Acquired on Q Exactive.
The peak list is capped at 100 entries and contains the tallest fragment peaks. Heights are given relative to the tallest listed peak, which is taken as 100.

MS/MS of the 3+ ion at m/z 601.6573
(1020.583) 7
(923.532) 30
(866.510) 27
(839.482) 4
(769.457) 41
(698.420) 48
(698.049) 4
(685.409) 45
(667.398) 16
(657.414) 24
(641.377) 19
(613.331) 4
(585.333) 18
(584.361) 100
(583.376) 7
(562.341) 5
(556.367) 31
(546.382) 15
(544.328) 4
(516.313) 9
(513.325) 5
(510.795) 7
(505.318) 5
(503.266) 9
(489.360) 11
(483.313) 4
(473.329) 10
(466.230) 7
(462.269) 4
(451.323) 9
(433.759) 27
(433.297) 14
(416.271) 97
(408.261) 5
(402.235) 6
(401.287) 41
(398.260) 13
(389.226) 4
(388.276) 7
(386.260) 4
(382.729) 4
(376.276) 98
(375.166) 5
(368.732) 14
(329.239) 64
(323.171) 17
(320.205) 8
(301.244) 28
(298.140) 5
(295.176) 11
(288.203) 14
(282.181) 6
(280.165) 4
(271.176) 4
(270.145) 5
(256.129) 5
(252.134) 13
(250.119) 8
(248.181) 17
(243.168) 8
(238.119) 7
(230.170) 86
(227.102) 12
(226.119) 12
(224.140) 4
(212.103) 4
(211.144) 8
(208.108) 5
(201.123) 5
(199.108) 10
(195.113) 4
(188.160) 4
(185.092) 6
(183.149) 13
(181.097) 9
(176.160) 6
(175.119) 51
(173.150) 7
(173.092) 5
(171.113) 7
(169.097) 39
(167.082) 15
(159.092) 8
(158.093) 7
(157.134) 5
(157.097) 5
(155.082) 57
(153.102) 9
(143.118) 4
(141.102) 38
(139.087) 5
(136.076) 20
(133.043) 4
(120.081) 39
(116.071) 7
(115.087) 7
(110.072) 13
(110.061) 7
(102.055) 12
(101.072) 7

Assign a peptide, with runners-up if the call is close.
1) (tmt)-VSPATPGPALS(ph)DILR (very strong)

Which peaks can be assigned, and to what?
175.119,y1
288.203,y2
401.287,y3
516.313,y4
329.239,b1
416.271,b2
513.325,b3
584.361,b4
685.409,b5
839.482,b7
158.093,y1-NH3
271.176,y2-NH3
585.333,y5-H3PO4
698.420,y6-H3PO4
769.457,y7-H3PO4
866.510,y8-H3PO4
433.759,y8-H3PO4^2
923.532,y9-H3PO4
462.269,y9-H3PO4^2
1020.583,y10-H3PO4
510.795,y10-H3PO4^2
398.260,b2-H2O
667.398,b5-H2O
301.244,a1
388.276,a2
556.367,a4
657.414,a5
141.102,internal PA-CO
155.082,internal PG
157.097,internal SP-CO
167.082,internal SP-H2O
169.097,internal PA
171.113,internal TP-CO
173.092,internal AT
181.097,internal TP-H2O
185.092,internal SP
199.108,internal TP
226.119,internal GPA
238.119,internal SPA-H2O
252.134,internal PGP
256.129,internal SPA
270.145,internal PAT
282.181,internal PAL
323.171,internal PGPA
230.170,whole tag

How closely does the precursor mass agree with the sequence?
Referenced to the computed m/z of 601.6587, the error is -2.3 ppm.

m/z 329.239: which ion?
m/z: 329.239 | Ion: b1 | Description: the first residue (V), charge 1+